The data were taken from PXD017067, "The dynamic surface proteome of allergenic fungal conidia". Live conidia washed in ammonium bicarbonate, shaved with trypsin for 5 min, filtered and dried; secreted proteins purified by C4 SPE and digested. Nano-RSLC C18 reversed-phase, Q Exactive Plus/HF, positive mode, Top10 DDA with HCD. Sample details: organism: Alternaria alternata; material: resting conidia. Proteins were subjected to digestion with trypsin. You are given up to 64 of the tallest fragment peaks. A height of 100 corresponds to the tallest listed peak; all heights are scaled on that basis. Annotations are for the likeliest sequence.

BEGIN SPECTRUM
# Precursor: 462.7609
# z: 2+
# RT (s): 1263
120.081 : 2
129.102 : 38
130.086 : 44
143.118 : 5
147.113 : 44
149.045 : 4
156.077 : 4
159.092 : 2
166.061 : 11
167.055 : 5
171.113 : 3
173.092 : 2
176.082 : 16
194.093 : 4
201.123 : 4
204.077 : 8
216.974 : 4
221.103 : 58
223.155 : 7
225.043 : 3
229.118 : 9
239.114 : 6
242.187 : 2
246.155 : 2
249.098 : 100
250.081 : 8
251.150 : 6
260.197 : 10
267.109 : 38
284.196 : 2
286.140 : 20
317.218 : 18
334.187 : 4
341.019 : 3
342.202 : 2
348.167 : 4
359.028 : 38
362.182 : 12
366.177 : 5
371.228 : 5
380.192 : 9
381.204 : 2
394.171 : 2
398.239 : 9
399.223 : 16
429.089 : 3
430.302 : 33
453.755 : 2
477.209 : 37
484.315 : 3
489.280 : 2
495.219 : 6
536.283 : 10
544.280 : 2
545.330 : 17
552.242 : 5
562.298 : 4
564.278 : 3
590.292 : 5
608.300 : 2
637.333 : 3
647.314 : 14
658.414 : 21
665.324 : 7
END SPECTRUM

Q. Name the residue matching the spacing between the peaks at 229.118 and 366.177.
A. The separation is 137.059, consistent with histidine (H) at residue mass 137.059.

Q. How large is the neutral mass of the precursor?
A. Subtract 1.00728 from the m/z and multiply the result by 2: 923.507 Da.

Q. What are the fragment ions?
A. 147.113 y1, 260.197 y2, 317.218 y3, 430.302 y4, 229.118 b2, 366.177 b3, 495.219 b4, 608.300 b5, 665.324 b6, 129.102 y1-H2O, 130.086 y1-NH3, 242.187 y2-H2O, 348.167 b3-H2O, 477.209 b4-H2O, 590.292 b5-H2O, 647.314 b6-H2O, 201.123 a2, 637.333 a6, 453.755 p-H2O^2, 284.196 internal LGI, 362.182 internal HEL-H2O, 380.192 internal HEL

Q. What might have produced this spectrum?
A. LDHELGIK [firm, 98%]

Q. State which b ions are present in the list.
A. b2, b3, b4, b5 and b6.

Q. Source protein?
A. isopentenyl-diphosphate Delta-isomerase (AA0117_g10889, A0A177DD93, Alternaria alternata), residues 152 to 159.

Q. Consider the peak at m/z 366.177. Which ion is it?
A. m/z 366.177, ion b3, the first 3 residues (LDH), charge 1+.